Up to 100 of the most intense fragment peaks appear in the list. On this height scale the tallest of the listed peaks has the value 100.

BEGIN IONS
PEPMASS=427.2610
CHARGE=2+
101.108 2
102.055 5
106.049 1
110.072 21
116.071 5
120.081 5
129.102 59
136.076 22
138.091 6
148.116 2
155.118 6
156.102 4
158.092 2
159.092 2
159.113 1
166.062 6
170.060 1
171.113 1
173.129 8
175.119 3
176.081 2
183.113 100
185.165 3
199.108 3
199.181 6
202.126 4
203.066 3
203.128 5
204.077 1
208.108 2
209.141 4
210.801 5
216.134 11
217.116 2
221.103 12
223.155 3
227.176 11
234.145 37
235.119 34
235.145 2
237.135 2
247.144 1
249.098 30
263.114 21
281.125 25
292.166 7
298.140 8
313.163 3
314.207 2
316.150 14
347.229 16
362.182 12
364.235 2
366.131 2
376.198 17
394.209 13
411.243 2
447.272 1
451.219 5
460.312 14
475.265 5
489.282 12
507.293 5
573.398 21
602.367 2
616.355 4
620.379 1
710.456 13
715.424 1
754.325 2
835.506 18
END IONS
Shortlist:
* E(+14.02)HILLSK: very likely, 90%
Mods: methylation on E1 | Chemical formula: C39H68N10O11 | Calculated monoisotopic mass: 852.5069 Da | Bond coverage: 5 of 6 | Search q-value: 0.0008 | From protein: Elongation factor Tu (tuf, P33166) | Location: 119-125
Assigned peaks: 234.145 y2+; 347.229 y3+; 460.312 y4+; 573.398 y5+; 710.456 y6+; 281.125 b2+; 394.209 b3+; 507.293 b4+; 620.379 b5+; 129.102 y1-H2O+; 216.134 y2-H2O+; 217.116 y2-NH3+; 263.114 b2-H2O+; 376.198 b3-H2O+; 489.282 b4-H2O+; 602.367 b5-H2O+; 116.071 a1+; 314.207 LLS internal; 364.235 HIL internal; 101.108 imm K; 110.072 imm H; 235.145 y2+ M+1

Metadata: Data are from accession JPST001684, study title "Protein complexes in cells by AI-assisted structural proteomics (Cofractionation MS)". The sample under study is from Bacillus subtilis subsp. subtilis str. 168. Sample conditions: strain: 168. Digestion of the proteins employed trypsin. Measurements were performed with Q Exactive as the instrument.